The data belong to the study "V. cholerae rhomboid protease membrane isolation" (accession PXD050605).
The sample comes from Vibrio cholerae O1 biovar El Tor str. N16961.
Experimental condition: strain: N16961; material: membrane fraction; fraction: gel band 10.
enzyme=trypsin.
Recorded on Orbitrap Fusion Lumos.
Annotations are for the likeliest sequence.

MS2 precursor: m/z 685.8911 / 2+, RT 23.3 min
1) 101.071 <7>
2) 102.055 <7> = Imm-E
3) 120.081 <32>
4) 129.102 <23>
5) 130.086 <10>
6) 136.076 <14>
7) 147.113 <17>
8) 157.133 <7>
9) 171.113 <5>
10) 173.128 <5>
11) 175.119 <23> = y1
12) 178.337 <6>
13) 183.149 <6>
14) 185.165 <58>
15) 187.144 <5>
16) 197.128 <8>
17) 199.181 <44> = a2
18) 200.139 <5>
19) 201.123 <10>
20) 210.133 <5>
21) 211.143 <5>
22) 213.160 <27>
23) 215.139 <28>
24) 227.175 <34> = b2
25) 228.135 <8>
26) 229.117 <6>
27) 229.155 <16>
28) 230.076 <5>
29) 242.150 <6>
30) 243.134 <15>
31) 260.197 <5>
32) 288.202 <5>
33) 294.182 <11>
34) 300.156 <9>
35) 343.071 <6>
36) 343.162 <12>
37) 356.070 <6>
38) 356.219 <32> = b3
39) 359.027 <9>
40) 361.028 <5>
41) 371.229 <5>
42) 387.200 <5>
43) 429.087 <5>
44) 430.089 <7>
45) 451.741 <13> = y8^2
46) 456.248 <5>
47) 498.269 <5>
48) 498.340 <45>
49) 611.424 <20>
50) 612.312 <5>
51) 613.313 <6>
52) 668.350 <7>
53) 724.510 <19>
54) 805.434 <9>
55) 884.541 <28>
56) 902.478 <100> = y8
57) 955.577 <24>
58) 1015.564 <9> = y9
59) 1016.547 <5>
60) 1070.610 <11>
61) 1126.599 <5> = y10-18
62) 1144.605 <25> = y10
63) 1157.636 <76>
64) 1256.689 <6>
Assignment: LIELPGMIELSR
Match confidence: 0.90
Molecular formula: C61H107N15O18S
Theoretical neutral mass: 1369.7639 Da
Explained intensity: 30%
Bonds covered: 4 of 11
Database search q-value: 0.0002
From protein: P-type Zn(2+) transporter (VC_1033, Q9KT72)
Protein positions: 696-707
Protein's organism: Vibrio cholerae
Order taken from the database: P5-S11